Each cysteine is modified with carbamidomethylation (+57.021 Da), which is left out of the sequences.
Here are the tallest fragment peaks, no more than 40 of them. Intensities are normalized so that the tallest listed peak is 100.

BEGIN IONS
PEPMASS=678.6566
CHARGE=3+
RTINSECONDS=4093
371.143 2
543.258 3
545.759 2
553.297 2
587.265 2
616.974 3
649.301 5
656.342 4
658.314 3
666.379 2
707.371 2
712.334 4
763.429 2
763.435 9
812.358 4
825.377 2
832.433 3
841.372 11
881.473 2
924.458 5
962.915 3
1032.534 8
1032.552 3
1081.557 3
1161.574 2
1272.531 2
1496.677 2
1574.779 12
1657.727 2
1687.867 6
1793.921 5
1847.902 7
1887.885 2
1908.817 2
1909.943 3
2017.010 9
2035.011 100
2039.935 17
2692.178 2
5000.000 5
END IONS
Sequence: ADCLYLHEPGDPLASFTK
Confidence: 99%
Modifications: only the fixed ones
Formula: C91H136N22O29S
Calculated mass: 2032.9564 Da
Bonds covered: 8 of 17
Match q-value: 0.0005
Measured neutral mass: 2032.948 Da
Order taken from the database: A1-D2, Y5-H7, P9-D11, A14-K18
Peak assignments:
internal YLHE 543.258
y5 553.297
y6 666.379
y7 763.435
y16^2 924.458
y10 1032.534
y11 1161.574
y14 1574.779
y15 1687.867
y16 1847.902

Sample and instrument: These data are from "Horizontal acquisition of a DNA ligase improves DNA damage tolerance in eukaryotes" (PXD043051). Biological source: Adineta vaga. The sample: material: whole animal soluble protein extract. The digestion used trypsin. The measurements were made on timsTOF Pro.